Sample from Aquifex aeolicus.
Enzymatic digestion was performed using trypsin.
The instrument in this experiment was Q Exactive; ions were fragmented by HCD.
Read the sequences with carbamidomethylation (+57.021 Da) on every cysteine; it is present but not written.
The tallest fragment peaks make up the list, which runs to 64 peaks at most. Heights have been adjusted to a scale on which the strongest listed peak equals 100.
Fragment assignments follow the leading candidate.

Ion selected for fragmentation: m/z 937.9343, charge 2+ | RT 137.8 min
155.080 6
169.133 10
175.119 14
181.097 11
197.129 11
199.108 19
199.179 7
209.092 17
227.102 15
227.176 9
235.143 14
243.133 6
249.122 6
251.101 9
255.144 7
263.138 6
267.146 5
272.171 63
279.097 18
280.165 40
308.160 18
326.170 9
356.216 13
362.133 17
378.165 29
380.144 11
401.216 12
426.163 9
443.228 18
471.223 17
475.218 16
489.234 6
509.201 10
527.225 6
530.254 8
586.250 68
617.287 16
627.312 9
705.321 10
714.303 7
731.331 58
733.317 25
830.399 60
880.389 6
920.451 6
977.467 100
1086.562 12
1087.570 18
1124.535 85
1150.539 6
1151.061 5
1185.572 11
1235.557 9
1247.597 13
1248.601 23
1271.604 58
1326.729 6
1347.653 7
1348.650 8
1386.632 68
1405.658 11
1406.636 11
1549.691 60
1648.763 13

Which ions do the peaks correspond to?
- internal PV-CO, 169.13
- y1, 175.12
- internal PV, 197.13
- a2, 199.11
- b2-H2O, 209.09
- b2, 227.10
- internal VY-CO, 235.14
- internal YD-CO, 251.10
- y2-NH3, 255.14
- internal VY, 263.14
- y2, 272.17
- internal YD, 279.10
- b3-H2O, 308.16
- b3, 326.17
- internal VYD, 378.17
- y3, 401.22
- internal YDF, 426.16
- b4-H2O, 471.22
- internal PVYD, 475.22
- b4, 489.23
- y4, 530.25
- b5-H2O, 586.25
- y5, 617.29
- y6-NH3, 714.30
- y6, 731.33
- b6-H2O, 733.32
- y7, 830.40
- b7-H2O, 880.39
- y8, 977.47
- y9, 1124.54
- y10, 1271.60
- y11, 1386.63
- y12, 1549.69
- y13, 1648.76

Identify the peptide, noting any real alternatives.
EPVYDFFFVNSEEPR
Est. probability: 0.99